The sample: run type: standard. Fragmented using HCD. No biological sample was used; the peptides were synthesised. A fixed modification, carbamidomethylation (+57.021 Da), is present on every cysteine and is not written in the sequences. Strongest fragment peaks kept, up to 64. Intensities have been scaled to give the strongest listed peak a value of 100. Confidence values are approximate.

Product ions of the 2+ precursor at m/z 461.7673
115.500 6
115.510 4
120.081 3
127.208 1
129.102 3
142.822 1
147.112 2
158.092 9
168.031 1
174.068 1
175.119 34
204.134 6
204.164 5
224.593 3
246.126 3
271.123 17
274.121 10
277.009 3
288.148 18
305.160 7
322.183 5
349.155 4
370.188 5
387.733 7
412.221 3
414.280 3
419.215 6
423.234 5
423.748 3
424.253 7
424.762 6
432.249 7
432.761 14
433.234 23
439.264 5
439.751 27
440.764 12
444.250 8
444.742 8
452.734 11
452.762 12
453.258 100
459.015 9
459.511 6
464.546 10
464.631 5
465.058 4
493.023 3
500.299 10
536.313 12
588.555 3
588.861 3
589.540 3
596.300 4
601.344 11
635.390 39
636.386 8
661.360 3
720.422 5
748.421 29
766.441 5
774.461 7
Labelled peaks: y1 = 175.119; y2 = 322.183; y3 = 423.234; y4 = 536.313; y5 = 635.390; b2 = 288.148; b4 = 500.299; b5 = 601.344; b6 = 748.421; y1-NH3 = 158.092; y2-NH3 = 305.160; y6-NH3 = 774.461; y6-NH3^2 = 387.733; b2-NH3 = 271.123; b3-NH3 = 370.188; a6 = 720.422; prec-H2O^2 = 452.762; prec-NH3^2 = 453.258; imm F = 120.081
Top candidate: MRVLTFR, firm
Modifications: none
Calculated monoisotopic mass: 921.5218 Da
Error: -1.9 ppm
Share of listed intensity explained: 56%
Neutral mass: 921.520 Da